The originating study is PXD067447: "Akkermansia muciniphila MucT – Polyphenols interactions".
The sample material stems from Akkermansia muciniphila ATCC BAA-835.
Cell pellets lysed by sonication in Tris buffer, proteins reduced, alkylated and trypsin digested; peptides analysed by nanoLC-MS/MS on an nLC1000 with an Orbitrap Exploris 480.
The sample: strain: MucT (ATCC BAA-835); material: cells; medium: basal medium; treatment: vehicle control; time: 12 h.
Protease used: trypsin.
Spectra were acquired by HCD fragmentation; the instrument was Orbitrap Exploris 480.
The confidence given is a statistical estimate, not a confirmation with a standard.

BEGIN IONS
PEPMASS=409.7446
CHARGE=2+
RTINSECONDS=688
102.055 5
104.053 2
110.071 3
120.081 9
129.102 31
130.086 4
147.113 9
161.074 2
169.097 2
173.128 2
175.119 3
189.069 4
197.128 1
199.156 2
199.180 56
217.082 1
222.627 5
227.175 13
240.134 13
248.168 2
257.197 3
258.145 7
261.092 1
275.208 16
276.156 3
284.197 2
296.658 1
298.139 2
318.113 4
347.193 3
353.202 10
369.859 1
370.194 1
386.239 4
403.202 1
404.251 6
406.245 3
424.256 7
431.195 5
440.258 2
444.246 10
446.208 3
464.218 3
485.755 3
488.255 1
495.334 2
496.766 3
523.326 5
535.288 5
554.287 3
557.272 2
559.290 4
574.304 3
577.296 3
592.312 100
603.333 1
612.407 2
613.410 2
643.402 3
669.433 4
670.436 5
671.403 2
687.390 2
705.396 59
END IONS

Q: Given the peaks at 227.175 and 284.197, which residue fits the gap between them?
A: A residue mass of 57.021, that of glycine (G), matches the observed gap of 57.022.

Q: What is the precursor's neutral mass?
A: Neutral mass = 2 × (m/z − 1.00728) = 817.475 Da.

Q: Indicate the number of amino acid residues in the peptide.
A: It has 7 residues.

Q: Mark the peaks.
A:
147.113: y1 +K
275.208: y2 +K
404.251: y3 +E
535.288: y4 +M
592.312: y5 +G
296.658: y5^2
705.396: y6 +L
353.202: y6^2
227.175: b2 +IL
284.197: b3 +G
129.102: y1-18
130.086: y1-17
257.197: y2-18
386.239: y3-18
574.304: y5-18
687.390: y6-18
199.180: a2
161.074: int. GM-28
189.069: int. GM
240.134: int. EK-18
258.145: int. EK
261.092: int. ME
318.113: int. GME
431.195: int. LGME
446.208: int. GMEK
102.055: E immonium
104.053: M immonium

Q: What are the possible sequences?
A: ILGMEKK
P(correct): 0.99

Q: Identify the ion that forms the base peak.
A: The ion y5 accounts for m/z 592.312: the last 5 residues (GMEKK), charge 1+.